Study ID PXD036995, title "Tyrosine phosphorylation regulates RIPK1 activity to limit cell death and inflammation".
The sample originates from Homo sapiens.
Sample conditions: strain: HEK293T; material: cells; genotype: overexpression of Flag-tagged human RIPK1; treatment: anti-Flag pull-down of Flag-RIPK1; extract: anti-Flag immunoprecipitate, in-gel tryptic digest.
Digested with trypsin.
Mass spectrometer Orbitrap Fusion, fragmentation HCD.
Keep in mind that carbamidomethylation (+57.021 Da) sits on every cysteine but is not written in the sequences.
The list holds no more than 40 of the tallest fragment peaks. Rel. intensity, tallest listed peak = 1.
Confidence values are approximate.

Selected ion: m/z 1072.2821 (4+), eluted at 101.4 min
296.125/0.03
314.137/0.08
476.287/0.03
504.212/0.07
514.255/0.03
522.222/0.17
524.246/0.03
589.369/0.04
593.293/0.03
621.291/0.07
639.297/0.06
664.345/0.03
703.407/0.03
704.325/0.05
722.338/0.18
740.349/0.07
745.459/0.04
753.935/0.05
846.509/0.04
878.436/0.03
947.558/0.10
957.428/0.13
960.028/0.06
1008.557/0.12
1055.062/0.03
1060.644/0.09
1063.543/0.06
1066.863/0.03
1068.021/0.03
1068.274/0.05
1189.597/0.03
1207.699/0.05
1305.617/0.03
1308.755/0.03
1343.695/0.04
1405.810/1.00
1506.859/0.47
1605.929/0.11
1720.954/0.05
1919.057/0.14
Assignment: no reliable match
Precursor neutral mass: 4285.099 Da